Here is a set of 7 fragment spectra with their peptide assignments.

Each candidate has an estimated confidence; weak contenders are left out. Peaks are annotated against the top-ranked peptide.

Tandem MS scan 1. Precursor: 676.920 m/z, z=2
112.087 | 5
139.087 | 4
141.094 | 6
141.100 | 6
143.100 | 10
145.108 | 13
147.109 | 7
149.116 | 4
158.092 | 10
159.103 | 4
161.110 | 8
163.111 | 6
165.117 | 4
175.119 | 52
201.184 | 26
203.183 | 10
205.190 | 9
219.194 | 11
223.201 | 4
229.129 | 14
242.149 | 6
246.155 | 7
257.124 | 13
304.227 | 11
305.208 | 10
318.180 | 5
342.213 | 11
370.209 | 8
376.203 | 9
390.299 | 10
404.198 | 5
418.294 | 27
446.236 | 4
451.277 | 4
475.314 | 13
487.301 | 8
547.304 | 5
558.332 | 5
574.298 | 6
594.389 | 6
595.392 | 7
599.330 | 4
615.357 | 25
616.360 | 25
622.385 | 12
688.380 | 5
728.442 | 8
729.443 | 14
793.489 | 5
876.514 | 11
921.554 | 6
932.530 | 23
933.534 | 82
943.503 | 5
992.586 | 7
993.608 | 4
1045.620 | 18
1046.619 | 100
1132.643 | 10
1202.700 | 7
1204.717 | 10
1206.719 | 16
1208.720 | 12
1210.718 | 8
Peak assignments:
- y1 +R, 175.119
- y2 +A, 246.155
- y5 +GAI, 487.301
- y6 +A, 558.332
- y7 +G, 615.357
- y8 +I, 728.442
- y10 +GF, 932.530
- b1 +(+304.21)-I, 418.294
- b2 +G, 475.314
- b3 +F, 622.385
- y1-17, 158.092
- y2-17, 229.129
- y3-17, 342.213
- a1, 390.299
- a3, 594.389
- internal IGA, 242.149
- internal GAGA, 257.124
- internal GFI, 318.180
- Imm-R-17, 112.087
- a3 13C, 595.392
- y7 13C, 616.360
- y8 13C, 729.443
- y10 13C, 933.534
Ranked matches:
1) (+304.21)-IGFIGAGAIAR isolated at M+3 (confident)

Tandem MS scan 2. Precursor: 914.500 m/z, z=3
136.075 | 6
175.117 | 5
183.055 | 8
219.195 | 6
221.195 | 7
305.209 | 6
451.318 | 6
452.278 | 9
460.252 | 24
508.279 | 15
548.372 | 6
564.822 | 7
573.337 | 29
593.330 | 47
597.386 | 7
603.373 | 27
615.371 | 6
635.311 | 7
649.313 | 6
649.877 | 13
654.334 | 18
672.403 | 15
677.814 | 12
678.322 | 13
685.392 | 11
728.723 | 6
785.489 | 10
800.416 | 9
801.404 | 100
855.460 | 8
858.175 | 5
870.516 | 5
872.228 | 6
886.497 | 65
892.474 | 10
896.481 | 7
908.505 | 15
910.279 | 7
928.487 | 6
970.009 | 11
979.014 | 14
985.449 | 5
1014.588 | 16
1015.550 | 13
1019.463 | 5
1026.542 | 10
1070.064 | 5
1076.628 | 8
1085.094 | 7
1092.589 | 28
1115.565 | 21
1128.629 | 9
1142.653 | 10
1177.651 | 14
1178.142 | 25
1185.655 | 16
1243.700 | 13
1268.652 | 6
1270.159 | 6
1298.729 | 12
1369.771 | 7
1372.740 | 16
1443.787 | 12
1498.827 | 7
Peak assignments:
- y1 +R, 175.117
- y4 +N(+0.98)GL, 460.252
- y5 +L, 573.337
- y6 +V, 672.403
- y7 +L, 785.489
- y9 +QT, 1014.588
- y10 +Q, 1142.653
- y11 +T, 1243.700
- y12 +E, 1372.740
- y13 +A, 1443.787
- y19^2, 1070.064
- b4, 603.373
- b6 +PW, 886.497
- b7 +E, 1015.550
- b8 +L, 1128.629
- b9 +G, 1185.655
- b10 +L, 1298.729
- b11 +A, 1369.771
- b12 +E, 1498.827
- y16-17^2, 855.460
- p-18^3, 908.505
Ranked matches:
1) (+304.21)-GAGLPWELGLAETQQTLVLN(+0.98)GLR (fairly confident)

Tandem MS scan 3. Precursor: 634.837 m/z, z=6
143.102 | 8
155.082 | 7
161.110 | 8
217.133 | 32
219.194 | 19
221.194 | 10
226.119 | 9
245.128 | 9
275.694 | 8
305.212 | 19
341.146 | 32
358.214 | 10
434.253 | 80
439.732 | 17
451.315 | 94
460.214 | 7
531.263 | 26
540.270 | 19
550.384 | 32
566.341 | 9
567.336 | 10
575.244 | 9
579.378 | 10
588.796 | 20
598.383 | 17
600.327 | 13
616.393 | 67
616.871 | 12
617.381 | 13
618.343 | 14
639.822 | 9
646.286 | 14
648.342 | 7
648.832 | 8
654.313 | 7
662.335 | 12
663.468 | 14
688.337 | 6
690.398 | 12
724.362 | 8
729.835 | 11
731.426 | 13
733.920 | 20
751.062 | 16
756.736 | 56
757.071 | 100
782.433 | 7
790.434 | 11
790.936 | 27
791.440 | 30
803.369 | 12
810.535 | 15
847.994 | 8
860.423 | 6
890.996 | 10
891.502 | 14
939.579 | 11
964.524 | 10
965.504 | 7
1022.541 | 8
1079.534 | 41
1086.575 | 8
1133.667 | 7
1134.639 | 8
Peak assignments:
- y1 +K(+304.21), 451.315
- y2 +V, 550.384
- y2^2, 275.694
- y3 +L, 663.468
- y4 +F, 810.535
- y5 +E, 939.579
- y7 +GH, 1133.667
- y7^2, 567.336
- y8^2 +V, 616.871
- y9^2 +F, 690.398
- y10^2 +S, 733.920
- y11^2 +N, 790.936
- y13^2 +SL, 890.996
- y14^2 +F, 964.524
- y18^3, 756.736
- b1 +(+304.21)-E, 434.253
- b3 +PS, 618.343
- b4 +L, 731.426
- b6 +M(+15.99)S, 965.504
- b7 +N, 1079.534
- y11-17^2, 782.433
- b3-18, 600.327
- internal PG, 155.082
- internal PF-28, 217.133
- internal PGA, 226.119
- internal PF, 245.128
- internal PGAD, 341.146
- internal PFI, 358.214
- internal PGADFS, 575.244
- internal PSLM(+15.99)SN, 646.286
- intact tag, 305.212
- y18^3 13C, 757.071
- y11^2 13C, 791.440
- y13^2 13C, 891.502
Ranked matches:
1) (+304.21)-EPSLM(+15.99)SNPFIVPGADFSLNSFVGHEFLVK(+304.21) isolated at M+1 (fairly confident)
2) (+304.21)-EPSLM(+15.99)SNPFIVPGADFSLN(+0.98)SFVGHEFLVK(+304.21) (doubtful)

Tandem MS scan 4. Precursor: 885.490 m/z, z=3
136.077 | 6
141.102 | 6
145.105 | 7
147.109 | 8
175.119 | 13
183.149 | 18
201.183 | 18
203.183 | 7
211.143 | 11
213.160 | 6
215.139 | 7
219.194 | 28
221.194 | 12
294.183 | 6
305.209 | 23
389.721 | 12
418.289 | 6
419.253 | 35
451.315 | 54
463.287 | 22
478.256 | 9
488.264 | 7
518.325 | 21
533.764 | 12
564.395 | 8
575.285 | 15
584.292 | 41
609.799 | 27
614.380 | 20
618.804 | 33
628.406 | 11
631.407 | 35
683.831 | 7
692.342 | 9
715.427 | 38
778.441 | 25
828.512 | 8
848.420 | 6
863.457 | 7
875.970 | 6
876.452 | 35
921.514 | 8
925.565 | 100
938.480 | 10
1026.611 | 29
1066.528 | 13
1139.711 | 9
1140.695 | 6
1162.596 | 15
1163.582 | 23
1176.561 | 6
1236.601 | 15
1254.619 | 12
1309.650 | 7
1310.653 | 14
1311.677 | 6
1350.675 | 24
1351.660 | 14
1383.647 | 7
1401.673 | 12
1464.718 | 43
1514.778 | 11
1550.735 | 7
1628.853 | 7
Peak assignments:
- y1 +K(+304.21), 451.315
- y2 +Y, 614.380
- y3 +T, 715.427
- y4 +I, 828.512
- y5 +P, 925.565
- y5^2, 463.287
- y6 +T, 1026.611
- y7 +L, 1139.711
- b1 +(+304.21)-N, 419.253
- b2 +V, 518.325
- b3 +I, 631.407
- b4 +M(+15.99), 778.441
- b5 +C(+57.02), 938.480
- b6 +Q, 1066.528
- b8 +TS, 1254.619
- b9 +F, 1401.673
- b10 +L, 1514.778
- b8-18, 1236.601
- b9-18, 1383.647
- internal PI-28, 183.149
- internal PI, 211.143
- internal VI, 213.160
- internal LT, 215.139
- Imm-Y, 136.077
Ranked matches:
1) (+304.21)-NVIM(+15.99)C(+57.02)QTSFLLTPITYK(+304.21) isolated at M+1 (confident)

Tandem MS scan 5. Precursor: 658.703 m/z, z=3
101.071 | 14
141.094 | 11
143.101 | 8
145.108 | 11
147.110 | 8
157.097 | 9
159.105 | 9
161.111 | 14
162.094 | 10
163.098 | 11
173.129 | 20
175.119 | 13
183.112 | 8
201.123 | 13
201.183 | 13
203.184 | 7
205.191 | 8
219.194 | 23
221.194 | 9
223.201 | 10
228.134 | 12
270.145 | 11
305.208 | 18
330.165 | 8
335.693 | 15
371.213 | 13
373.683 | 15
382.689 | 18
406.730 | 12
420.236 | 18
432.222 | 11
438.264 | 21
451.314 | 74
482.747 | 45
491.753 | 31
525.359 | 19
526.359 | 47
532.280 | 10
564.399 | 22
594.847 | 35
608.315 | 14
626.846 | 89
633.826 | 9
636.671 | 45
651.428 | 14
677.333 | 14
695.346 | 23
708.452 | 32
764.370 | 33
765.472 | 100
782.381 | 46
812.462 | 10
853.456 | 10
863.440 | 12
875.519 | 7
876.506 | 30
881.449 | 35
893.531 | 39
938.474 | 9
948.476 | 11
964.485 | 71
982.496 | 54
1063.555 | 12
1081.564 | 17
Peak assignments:
- y1 +K(+304.21), 451.314
- y2 +L, 564.399
- y3 +S, 651.428
- y4 +G, 708.452
- y5 +G, 765.472
- y6 +Q, 893.531
- b1 +(+304.21)-D, 420.236
- b3 +ST, 608.315
- b4 +S, 695.346
- b5 +S, 782.381
- b6 +V, 881.449
- b7 +T, 982.496
- b8 +V, 1081.564
- y6-18, 875.519
- y6-17, 876.506
- y6-18^2, 438.264
- b4-18, 677.333
- b5-18, 764.370
- b6-18, 863.440
- b7-18, 964.485
- b8-18, 1063.555
- a6, 853.456
- internal VT-28, 173.129
- internal VT-18, 183.112
- internal VT, 201.123
- internal VQ, 228.134
- Imm-Q, 101.071
Ranked matches:
1) (+304.21)-DSTSSVTVQGGSLK(+304.21) (confident)

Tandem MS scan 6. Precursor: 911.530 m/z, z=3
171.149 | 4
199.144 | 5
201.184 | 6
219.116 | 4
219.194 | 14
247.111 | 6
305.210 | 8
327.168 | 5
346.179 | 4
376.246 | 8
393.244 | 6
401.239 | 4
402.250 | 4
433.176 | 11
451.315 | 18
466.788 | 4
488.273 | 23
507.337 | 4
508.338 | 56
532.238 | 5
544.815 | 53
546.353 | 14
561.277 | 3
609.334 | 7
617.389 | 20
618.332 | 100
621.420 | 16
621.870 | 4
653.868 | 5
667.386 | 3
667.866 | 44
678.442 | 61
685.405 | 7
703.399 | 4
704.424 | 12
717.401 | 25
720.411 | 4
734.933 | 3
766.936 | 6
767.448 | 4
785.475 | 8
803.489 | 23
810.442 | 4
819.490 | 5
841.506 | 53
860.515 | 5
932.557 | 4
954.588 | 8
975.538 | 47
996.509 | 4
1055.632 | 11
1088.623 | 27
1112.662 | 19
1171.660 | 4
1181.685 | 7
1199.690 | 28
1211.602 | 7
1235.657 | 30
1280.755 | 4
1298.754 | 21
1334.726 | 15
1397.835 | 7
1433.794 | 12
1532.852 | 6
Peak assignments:
- y1 +K(+304.21), 451.315
- y2 +G, 508.338
- y3 +I, 621.420
- y4 +G, 678.442
- y5 +Y, 841.506
- y6 +L, 954.588
- y7 +T, 1055.632
- y8 +G, 1112.662
- y9 +S, 1199.690
- y10 +V, 1298.754
- y11 +V, 1397.835
- b1 +(+304.21)-A, 376.246
- b3 +GI, 546.353
- b4 +A, 617.389
- b5 +S, 704.424
- b6 +V, 803.489
- b7 +G, 860.515
- b8 +D, 975.538
- b9 +L, 1088.623
- b10 +M(+15.99), 1235.657
- b11 +V, 1334.726
- b12 +V, 1433.794
- b13 +V, 1532.852
- y9-18, 1181.685
- y10-18, 1280.755
- b6-18, 785.475
- b10-64, 1171.660
- internal VV-28, 171.149
- internal VV, 199.144
- internal M(+15.99)V-28, 219.116
- internal M(+15.99)V, 247.111
- internal M(+15.99)VV, 346.179
- internal GDLM(+15.99), 433.176
- intact tag, 305.210
Ranked matches:
1) (+304.21)-AGIASVGDLM(+15.99)VVVSGTLYGIGK(+304.21) isolated at M+1 (confident)

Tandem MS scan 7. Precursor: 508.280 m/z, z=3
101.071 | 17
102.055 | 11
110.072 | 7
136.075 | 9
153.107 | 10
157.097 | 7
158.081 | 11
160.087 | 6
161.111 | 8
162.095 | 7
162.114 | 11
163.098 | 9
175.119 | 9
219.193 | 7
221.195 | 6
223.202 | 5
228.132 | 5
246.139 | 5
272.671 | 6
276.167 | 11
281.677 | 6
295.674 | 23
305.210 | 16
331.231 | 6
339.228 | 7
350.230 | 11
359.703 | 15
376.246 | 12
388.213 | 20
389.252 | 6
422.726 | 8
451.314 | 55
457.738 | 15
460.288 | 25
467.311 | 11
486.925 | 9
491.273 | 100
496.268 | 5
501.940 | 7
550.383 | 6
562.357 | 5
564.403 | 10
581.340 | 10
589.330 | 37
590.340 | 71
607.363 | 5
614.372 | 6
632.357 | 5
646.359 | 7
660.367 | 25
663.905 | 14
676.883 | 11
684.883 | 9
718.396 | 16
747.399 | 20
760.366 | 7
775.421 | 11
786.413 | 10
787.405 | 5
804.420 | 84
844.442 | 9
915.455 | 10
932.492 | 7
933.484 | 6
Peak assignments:
- y1 +R, 175.119
- y2 +T, 276.167
- y3 +L, 389.252
- y4 +A, 460.288
- y5 +E, 589.330
- y6 +A, 660.367
- y7 +S, 747.399
- y8 +G, 804.420
- y9 +Q, 932.492
- b1 +(+304.21)-A, 376.246
- b2 +D, 491.273
- b3 +V, 590.340
- b4 +Q, 718.396
- b5 +G, 775.421
- b7 +SA, 933.484
- y8-18, 786.413
- y8-17, 787.405
- y9-17, 915.455
- y9-18^2, 457.738
- b6-18, 844.442
- a3, 562.357
- p-18^3, 501.940
- internal VQ, 228.132
- Imm-Q, 101.071
- Imm-E, 102.055
- intact tag, 305.210
Ranked matches:
1) (+304.21)-ADVQGSAEALTR isolated at M+1 (confident)

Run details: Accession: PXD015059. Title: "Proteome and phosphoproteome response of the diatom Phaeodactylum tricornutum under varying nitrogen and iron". The sample was taken from Phaeodactylum tricornutum. The peptides come from proteins digested with trypsin. Tandem mass spectra were obtained on LTQ Orbitrap Velos.